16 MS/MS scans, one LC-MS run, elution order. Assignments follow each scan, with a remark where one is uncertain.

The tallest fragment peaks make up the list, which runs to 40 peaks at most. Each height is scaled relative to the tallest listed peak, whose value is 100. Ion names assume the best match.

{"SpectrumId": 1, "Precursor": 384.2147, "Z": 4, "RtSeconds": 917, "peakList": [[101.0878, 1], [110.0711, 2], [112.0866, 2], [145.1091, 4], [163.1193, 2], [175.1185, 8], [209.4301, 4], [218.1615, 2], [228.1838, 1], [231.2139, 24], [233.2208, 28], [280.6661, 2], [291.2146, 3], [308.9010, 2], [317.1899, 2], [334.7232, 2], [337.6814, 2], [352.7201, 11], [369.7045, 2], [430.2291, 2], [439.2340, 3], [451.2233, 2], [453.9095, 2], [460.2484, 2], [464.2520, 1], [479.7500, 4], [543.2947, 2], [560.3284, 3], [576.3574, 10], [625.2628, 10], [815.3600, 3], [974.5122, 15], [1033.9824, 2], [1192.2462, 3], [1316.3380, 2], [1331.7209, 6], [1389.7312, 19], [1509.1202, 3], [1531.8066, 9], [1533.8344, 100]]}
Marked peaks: 175.12 (y1 +R); 576.36 (y3 +K[iTRAQ4plex]E); 439.23 (y5++ +WD); 974.51 (y6 +P); 430.23 (y9+++ +ASR); 317.19 (b2 +[iTRAQ4plex]-TA); 560.33 (b4 +SR); 280.67 (b4++); 479.75 (b7++ +PWD); 453.91 (b9+++ +K[iTRAQ4plex]E); 337.68 (y4-NH3++); 543.29 (b4-NH3); 218.16 (a1); 1533.83 (p); 112.09 (Imm-R-NH3); 145.11 (tag ion)
Possible sequences:
- [iTRAQ4plex]-TASRPWDK[iTRAQ4plex]ER, 99%

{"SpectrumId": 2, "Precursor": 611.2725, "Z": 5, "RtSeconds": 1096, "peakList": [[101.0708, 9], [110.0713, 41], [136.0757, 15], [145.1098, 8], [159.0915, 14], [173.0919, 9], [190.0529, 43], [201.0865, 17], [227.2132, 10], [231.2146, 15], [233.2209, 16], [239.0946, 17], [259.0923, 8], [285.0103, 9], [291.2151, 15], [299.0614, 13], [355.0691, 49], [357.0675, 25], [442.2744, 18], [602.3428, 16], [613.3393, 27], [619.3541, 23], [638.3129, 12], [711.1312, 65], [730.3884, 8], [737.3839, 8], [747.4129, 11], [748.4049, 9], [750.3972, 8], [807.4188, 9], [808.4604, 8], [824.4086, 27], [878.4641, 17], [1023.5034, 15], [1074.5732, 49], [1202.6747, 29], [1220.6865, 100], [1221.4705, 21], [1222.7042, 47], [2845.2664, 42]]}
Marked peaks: 442.27 (y4); 613.34 (y6 +GN); 750.40 (y7 +H); 807.42 (y8 +G); 878.46 (y9 +A); 1074.57 (y11 +PV); 190.05 (b1 +[Acetyl]-M[Oxidation]); 2845.27 (y27-H2O); 101.07 (Imm-Q); 110.07 (Imm-H); 136.08 (Imm-Y)
Possible sequences:
- [Acetyl]-M[Oxidation]EEYQGQHGHAVDEHGDPVAGHGNPVAR, 90%

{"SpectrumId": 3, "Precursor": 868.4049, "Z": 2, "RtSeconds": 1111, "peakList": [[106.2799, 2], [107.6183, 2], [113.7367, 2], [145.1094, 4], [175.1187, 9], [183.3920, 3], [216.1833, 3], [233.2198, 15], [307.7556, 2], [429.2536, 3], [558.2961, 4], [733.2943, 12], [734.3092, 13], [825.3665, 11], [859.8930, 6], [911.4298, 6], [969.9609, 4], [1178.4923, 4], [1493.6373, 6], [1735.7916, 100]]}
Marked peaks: 175.12 (y1 +R); 825.37 (y7); 1178.49 (y10 +THD); 429.25 (b3 +[iTRAQ4plex]-VGQ); 558.30 (b4 +E); 911.43 (b7 +THD); 216.18 (a1); 859.89 (p-NH3++); 1735.79 (p); 145.11 (tag ion)
Possible sequences:
- [iTRAQ4plex]-VGQETHDASTEFDR, 90%

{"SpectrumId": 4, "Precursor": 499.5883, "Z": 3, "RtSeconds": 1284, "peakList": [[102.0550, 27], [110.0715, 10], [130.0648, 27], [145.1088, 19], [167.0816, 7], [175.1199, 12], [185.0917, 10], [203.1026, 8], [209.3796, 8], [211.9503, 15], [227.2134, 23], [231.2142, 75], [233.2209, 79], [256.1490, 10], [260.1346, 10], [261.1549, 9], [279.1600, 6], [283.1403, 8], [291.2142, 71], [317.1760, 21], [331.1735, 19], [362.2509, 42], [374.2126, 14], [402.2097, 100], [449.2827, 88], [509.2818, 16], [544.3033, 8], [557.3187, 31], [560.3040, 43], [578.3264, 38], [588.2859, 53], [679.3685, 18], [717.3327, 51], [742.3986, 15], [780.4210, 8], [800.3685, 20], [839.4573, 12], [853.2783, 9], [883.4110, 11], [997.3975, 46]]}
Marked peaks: 291.21 (y1 +K[iTRAQ4plex]); 362.25 (y2 +A); 449.28 (y3 +S); 578.33 (y4 +E); 679.37 (y5 +T); 780.42 (y6 +T); 260.13 (b1 +[iTRAQ4plex]-D); 331.17 (b2 +A); 402.21 (b3 +A); 588.29 (b4 +W); 717.33 (b5 +E); 800.37 (b6-H2O); 374.21 (a3); 185.09 (int. TT-H2O); 203.10 (int. TT); 102.06 (Imm-E); 145.11 (tag ion)
Possible sequences:
- [iTRAQ4plex]-DAAWETTESAK[iTRAQ4plex], 99%

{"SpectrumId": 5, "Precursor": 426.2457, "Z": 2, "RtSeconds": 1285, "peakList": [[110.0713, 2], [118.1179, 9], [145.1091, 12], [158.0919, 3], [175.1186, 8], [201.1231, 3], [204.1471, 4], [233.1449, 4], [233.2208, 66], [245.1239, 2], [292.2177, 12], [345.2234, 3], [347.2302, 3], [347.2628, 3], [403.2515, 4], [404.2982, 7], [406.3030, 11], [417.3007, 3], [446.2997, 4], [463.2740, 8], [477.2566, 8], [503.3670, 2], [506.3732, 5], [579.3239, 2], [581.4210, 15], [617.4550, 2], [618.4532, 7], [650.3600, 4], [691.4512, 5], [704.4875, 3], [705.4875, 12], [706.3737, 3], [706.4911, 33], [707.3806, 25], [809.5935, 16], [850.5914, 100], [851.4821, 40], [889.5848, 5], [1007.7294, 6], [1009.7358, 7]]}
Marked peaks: 175.12 (y1 +R); 579.32 (y5); 650.36 (y6 +A); 477.26 (b4); 158.09 (y1-NH3); 245.12 (y2-NH3); 851.48 (p); 145.11 (tag ion)
Possible sequences:
- [iTRAQ4plex]-GAFGLSR, 90%

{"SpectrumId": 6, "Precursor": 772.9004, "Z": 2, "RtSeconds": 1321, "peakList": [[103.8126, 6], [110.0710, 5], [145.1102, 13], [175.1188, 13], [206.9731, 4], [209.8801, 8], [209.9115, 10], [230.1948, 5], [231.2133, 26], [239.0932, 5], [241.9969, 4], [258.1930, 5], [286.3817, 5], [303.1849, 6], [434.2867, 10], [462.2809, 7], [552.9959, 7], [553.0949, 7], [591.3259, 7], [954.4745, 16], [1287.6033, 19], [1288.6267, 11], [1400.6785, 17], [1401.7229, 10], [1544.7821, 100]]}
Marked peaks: 175.12 (y1 +R); 954.47 (y8); 1287.60 (y11 +GFE); 258.19 (b1 +[iTRAQ4plex]-L); 462.28 (b3 +GF); 591.33 (b4 +E); 230.19 (a1); 434.29 (a3); 1544.78 (p); 110.07 (Imm-H); 145.11 (tag ion)
Possible sequences:
- [iTRAQ4plex]-LGFEGTQEVQHR, 90%

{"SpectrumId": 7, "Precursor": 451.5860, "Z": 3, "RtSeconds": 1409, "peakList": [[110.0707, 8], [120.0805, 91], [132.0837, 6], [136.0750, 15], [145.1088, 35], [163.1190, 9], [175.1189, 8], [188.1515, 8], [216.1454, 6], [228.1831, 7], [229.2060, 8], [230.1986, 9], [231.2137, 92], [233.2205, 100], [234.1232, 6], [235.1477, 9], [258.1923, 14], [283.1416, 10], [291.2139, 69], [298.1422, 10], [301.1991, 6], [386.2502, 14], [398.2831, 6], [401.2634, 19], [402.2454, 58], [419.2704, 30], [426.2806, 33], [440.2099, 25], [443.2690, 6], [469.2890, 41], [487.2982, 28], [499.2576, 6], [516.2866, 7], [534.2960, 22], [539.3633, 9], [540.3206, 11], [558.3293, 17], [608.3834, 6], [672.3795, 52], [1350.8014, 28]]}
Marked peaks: 291.21 (y1 +K[iTRAQ4plex]); 419.27 (y2 +Q); 534.30 (y3 +D); 258.19 (b1 +[iTRAQ4plex]-L); 386.25 (b2 +Q); 487.30 (b3 +T); 558.33 (b4 +A); 672.38 (b5 +N); 401.26 (y2-H2O); 402.25 (y2-NH3); 516.29 (y3-H2O); 469.29 (b3-H2O); 540.32 (b4-H2O); 230.20 (a1); 120.08 (Imm-F); 145.11 (tag ion)
Possible sequences:
- [iTRAQ4plex]-LQTANFDQK[iTRAQ4plex], 99%

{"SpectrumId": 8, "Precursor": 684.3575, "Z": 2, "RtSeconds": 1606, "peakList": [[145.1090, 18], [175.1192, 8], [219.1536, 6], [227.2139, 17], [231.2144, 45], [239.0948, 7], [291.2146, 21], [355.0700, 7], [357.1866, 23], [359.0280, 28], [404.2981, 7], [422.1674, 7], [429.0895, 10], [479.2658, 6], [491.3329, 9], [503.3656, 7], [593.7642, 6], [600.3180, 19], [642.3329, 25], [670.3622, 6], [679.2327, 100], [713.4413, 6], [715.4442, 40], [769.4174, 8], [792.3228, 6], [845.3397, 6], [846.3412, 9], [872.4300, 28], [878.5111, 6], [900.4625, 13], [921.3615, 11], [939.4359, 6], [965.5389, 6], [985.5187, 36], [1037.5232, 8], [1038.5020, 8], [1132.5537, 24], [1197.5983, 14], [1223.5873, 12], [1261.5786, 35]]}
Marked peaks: 291.21 (y1 +K[iTRAQ4plex]); 491.33 (y3 +TV); 769.42 (y5 +YD); 900.46 (y6 +M); 1037.52 (y7 +H); 145.11 (tag ion)
Possible sequences:
- [iTRAQ4plex]-WHMYDTVK[iTRAQ4plex], 90%

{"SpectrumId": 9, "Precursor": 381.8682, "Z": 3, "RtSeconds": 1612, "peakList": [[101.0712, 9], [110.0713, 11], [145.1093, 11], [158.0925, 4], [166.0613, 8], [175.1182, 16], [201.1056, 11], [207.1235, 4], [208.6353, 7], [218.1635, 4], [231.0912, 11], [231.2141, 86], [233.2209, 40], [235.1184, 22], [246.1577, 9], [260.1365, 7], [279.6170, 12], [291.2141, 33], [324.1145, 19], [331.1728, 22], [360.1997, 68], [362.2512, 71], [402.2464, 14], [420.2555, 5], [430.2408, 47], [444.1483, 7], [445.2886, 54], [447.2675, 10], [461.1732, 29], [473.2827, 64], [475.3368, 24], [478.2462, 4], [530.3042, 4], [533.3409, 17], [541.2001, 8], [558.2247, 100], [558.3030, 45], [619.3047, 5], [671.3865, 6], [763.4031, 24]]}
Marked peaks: 175.12 (y1 +R); 324.11 (y2 +C[Methylthio]); 461.17 (y3 +H); 231.09 (y3++); 558.22 (y4 +P); 279.62 (y4++); 246.16 (b1 +[iTRAQ4plex]-T); 360.20 (b2 +N); 473.28 (b3 +L); 158.09 (y1-NH3); 444.15 (y3-NH3); 541.20 (y4-NH3); 218.16 (a1); 445.29 (a3); 207.12 (int. PH-CO); 235.12 (int. PH); 110.07 (Imm-H); 145.11 (tag ion)
Possible sequences:
- [iTRAQ4plex]-TNLLPHC[Methylthio]R, 99%
Likely interfering peptide: [iTRAQ4plex]-DAVQIIAK[iTRAQ4plex]/3 at m/z 382.58, with 291.21 (y1); 331.17 (b2); 362.25 (y2); 430.24 (b3); 475.34 (y3); 558.30 (b4); 671.39 (b5)

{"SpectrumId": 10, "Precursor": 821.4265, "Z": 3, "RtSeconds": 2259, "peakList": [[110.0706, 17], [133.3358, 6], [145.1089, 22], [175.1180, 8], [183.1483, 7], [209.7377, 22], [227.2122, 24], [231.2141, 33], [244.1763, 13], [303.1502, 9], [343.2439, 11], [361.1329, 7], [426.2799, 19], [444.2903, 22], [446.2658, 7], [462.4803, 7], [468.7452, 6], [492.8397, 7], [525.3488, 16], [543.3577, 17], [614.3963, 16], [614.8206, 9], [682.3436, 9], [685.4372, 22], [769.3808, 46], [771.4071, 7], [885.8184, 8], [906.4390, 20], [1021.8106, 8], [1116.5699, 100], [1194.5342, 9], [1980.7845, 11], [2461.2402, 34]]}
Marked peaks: 175.12 (y1 +R); 682.34 (y6); 769.38 (y7 +S); 906.44 (y8 +H); 1116.57 (y10 +PL); 244.18 (b1 +[iTRAQ4plex]-V); 343.24 (b2 +V); 444.29 (b3 +T); 543.36 (b4 +V); 614.40 (b5 +A); 685.44 (b6 +A); 426.28 (b3-H2O); 525.35 (b4-H2O); 361.13 (int. TGSD); 110.07 (Imm-H); 145.11 (tag ion)
Possible sequences:
- [iTRAQ4plex]-VVTVAATGSDTAEPLHSTTFASR, 99%

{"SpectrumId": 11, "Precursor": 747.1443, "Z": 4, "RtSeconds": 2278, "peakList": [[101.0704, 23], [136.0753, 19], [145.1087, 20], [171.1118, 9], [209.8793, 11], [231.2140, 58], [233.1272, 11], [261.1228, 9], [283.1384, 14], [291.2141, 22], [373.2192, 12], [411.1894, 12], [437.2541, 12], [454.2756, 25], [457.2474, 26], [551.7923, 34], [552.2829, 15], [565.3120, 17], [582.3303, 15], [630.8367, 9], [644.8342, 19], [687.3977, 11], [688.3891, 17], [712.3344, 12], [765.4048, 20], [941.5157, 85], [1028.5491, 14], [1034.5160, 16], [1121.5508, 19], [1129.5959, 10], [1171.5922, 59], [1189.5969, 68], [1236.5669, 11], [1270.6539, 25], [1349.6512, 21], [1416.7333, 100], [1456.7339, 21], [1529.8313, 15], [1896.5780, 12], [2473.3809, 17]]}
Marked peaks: 291.21 (y1 +K[iTRAQ4plex]); 454.28 (y2 +Y); 582.33 (y3 +Q); 941.52 (y6 +PYV); 1028.55 (y7 +S); 1129.60 (y8 +T); 565.31 (y8++); 1456.73 (y11 +PTE); 1121.55 (y19++); 437.25 (b7++); 551.79 (b10++ +GGD); 1189.60 (b11 +S); 644.83 (b12++ +V); 1416.73 (b13 +Q); 1529.83 (b14 +L); 765.40 (b14++); 457.25 (b8-NH3++); 1171.59 (b11-H2O); 1270.65 (b12-H2O); 233.13 (int. PY-CO); 261.12 (int. PY); 101.07 (Imm-Q); 136.08 (Imm-Y); 145.11 (tag ion)
Possible sequences:
- [iTRAQ4plex]-K[iTRAQ4plex]AAGAGEGGDSVQLPTETSPYVQYK[iTRAQ4plex], 99%

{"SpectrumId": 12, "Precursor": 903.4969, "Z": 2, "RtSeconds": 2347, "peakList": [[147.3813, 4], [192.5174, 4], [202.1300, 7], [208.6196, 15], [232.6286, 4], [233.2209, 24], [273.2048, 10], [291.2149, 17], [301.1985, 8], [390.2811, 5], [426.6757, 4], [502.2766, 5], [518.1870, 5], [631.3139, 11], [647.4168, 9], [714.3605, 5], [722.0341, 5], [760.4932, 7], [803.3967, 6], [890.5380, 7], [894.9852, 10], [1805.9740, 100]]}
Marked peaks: 291.21 (y1 +K[iTRAQ4plex]); 390.28 (y2 +V); 647.42 (y5 +GSL); 760.49 (y6 +I); 202.13 (b1 +[iTRAQ4plex]-G); 301.20 (b2 +V); 502.28 (b4 +SN); 631.31 (b5 +E); 803.40 (b7 +TA); 273.20 (a2); 894.99 (p-NH3++); 1805.97 (p)
Possible sequences:
- [iTRAQ4plex]-GVSNETAENIGSLVK[iTRAQ4plex], 99%

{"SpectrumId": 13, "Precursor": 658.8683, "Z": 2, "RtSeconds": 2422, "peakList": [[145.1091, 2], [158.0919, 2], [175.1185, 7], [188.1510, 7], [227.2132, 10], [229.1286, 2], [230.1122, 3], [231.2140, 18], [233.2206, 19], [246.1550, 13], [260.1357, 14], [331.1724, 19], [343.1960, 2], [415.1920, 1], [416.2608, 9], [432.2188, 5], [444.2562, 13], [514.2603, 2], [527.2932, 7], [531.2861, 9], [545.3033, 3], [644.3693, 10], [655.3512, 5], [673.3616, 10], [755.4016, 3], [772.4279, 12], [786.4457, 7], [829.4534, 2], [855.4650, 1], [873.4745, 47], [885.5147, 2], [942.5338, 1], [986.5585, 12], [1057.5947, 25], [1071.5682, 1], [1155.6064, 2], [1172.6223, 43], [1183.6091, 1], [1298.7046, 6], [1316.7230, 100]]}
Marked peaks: 175.12 (y1 +R); 246.16 (y2 +A); 432.22 (y4 +GE); 531.29 (y5 +V); 644.37 (y6 +I); 772.43 (y7 +Q); 873.47 (y8 +T); 986.56 (y9 +I); 1057.59 (y10 +A); 260.14 (b1 +[iTRAQ4plex]-D); 331.17 (b2 +A); 444.26 (b3 +I); 545.30 (b4 +T); 673.36 (b5 +Q); 786.45 (b6 +I); 885.51 (b7 +V); 942.53 (b8 +G); 1071.57 (b9 +E); 158.09 (y1-NH3); 229.13 (y2-NH3); 415.19 (y4-NH3); 514.26 (y5-NH3); 755.40 (y7-NH3); 855.47 (y8-H2O); 527.29 (b4-H2O); 655.35 (b5-H2O); 416.26 (a3); 1316.72 (p); 230.11 (int. TQ); 343.20 (int. ITQ); 145.11 (tag ion)
Possible sequences:
- [iTRAQ4plex]-DAITQIVGEAR, 99%

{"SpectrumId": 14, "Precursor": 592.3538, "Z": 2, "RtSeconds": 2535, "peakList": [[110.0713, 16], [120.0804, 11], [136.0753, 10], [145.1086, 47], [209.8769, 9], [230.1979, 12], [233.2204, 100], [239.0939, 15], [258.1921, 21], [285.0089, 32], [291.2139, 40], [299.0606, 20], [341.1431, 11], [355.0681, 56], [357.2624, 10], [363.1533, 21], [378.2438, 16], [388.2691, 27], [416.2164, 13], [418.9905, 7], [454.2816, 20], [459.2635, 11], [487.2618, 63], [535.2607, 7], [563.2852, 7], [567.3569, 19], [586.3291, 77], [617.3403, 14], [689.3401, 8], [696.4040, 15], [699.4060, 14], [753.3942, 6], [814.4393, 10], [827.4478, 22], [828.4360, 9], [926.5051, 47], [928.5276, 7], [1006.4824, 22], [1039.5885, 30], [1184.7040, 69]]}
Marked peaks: 291.21 (y1 +K[iTRAQ4plex]); 454.28 (y2 +Y); 567.36 (y3 +L); 696.40 (y4 +E); 827.45 (y5 +M); 926.51 (y6 +V); 258.19 (b1 +[iTRAQ4plex]-I); 357.26 (b2 +V); 617.34 (b4 +ME); 230.20 (a1); 136.08 (Imm-Y); 145.11 (tag ion)
Possible sequences:
- [iTRAQ4plex]-IVMELYK[iTRAQ4plex], 98%

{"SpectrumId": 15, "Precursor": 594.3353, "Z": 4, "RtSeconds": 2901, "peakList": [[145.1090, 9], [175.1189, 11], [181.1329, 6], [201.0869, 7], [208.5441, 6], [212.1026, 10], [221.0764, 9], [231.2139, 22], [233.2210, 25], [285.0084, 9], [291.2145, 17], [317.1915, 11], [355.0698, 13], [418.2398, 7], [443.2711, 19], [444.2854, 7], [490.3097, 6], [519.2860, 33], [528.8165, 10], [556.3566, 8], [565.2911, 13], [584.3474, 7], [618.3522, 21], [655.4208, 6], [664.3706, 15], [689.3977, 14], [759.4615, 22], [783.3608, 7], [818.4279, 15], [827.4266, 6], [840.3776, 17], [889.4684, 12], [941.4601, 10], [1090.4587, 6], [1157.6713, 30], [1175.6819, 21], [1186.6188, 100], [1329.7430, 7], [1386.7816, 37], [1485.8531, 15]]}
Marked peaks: 175.12 (y1 +R); 317.19 (y3 +AA); 418.24 (y4 +T); 519.29 (y5 +T); 618.35 (y6 +V); 689.40 (y7 +A); 818.43 (y8 +E); 889.47 (y9 +A); 759.46 (b4); 1175.68 (b8); 1329.74 (b10 +PG); 1386.78 (b11 +G); 1485.85 (b12 +V); 528.82 (b7-H2O++); 1157.67 (b8-H2O); 201.09 (int. AE); 212.10 (int. PGG); 145.11 (tag ion)
Possible sequences:
- [iTRAQ4plex]-NK[iTRAQ4plex]LDLTTTPGGVAEAVTTAAR, 99%

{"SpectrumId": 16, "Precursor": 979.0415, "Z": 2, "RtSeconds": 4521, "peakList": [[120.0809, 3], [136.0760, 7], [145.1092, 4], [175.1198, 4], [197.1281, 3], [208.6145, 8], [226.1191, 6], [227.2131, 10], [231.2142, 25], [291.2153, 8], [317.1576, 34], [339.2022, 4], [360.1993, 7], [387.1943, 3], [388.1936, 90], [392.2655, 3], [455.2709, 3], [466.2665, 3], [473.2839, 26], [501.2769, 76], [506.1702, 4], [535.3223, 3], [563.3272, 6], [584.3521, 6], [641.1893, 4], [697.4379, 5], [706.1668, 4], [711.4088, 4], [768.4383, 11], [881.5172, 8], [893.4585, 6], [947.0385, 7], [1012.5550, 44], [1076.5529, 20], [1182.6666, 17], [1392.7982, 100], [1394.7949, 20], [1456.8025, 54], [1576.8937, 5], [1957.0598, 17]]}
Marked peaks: 175.12 (y1 +R); 1076.55 (y9); 1456.80 (y13); 317.16 (b2 +[iTRAQ4plex]-GD); 388.19 (b3 +A); 501.28 (b4 +L); 711.41 (b6 +PL); 768.44 (b7 +G); 881.52 (b8 +L); 1012.56 (y9-CH4SO); 1182.67 (y11-CH4SO); 1392.80 (y13-CH4SO); 360.20 (a3); 473.28 (a4); 947.04 (p-CH4SO++); 1957.06 (p); 226.12 (int. PQ); 339.20 (int. LPQ); 145.11 (tag ion)
Possible sequences:
- [iTRAQ4plex]-GDALPLGLPQIM[Oxidation]MALTR, 50%
- [iTRAQ4plex]-GDALPLGLPQIMM[Oxidation]ALTR, 40%
The site of the modification is ambiguous.

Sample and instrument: Organisms in this study: Triticum aestivum and Triticum turgidum subsp. durum. Experimental condition: material: wholemeal flour (grain); extract: total extractable protein (50% 1-propanol, Tris-HCl, DTT), tryptic peptides; itraq mix: control cultivar (114, 116) and ATI-silenced line (115, 117). The proteins were cleaved with trypsin. Tandem mass spectra were obtained on Q Exactive HF.